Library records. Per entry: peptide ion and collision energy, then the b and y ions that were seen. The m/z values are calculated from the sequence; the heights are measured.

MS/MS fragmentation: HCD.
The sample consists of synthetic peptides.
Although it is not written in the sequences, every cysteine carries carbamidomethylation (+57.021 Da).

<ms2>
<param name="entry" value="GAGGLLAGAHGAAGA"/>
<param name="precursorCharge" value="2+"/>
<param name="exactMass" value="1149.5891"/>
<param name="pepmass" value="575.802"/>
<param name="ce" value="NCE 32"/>
<mz>129.066 147.076 186.087 218.114 243.109 356.193 469.277 483.231 531.278 554.268 611.290 682.327 795.411 805.432 908.495 933.490 965.516 1022.538</mz>
<rel_int>28.0 18.0 20.0 9.0 38.0 45.0 11.0 43.0 12.0 9.0 64.0 100.0 99.0 12.0 22.0 14.0 10.0 25.0</rel_int>
<ion>"b2" "y2" "b3" "y3" "b4" "b5" "b6" "y6" "b14++" "y7" "y8" "y9" "y10" "b10" "y11" "b12" "y12" "y13"</ion>
</ms2>

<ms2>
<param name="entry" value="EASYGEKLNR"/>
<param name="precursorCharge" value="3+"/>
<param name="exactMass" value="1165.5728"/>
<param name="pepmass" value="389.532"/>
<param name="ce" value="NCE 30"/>
<mz>175.119 201.087 265.674 289.162 330.195 358.706 402.246 440.238 483.754 519.272 530.341 659.383 716.405 879.468</mz>
<rel_int>11.0 2.0 19.0 19.0 4.0 100.0 49.0 54.0 47.0 6.0 39.0 8.0 49.0 2.0</rel_int>
<ion>"y1" "b2" "y4++" "y2" "y5++" "y6++" "y3" "y7++" "y8++" "y9++" "y4" "y5" "y6" "y7"</ion>
</ms2>

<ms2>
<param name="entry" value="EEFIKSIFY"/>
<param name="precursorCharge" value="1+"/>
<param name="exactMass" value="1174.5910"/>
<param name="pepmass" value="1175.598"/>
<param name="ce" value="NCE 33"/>
<mz>259.092 329.150 406.161 442.234 519.245 647.340 657.361 734.372 770.445 847.456 917.513 994.524</mz>
<rel_int>87.0 7.0 100.0 1.0 16.0 5.0 17.0 38.0 2.0 7.0 1.0 3.0</rel_int>
<ion>"b2" "y2" "b3" "y3" "b4" "b5" "y5" "b6" "y6" "b7" "y7" "b8"</ion>
</ms2>

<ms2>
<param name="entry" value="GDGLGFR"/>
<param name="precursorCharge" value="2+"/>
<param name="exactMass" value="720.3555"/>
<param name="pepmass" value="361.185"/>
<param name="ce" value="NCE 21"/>
<mz>173.056 175.119 230.077 246.650 275.161 322.187 332.674 343.161 379.209 492.293 549.314</mz>
<rel_int>17.0 4.0 10.0 1.0 2.0 5.0 1.0 3.0 100.0 7.0 41.0</rel_int>
<ion>"b2" "y1" "b3" "y4++" "y5++" "y2" "y6++" "b4" "y3" "y4" "y5"</ion>
</ms2>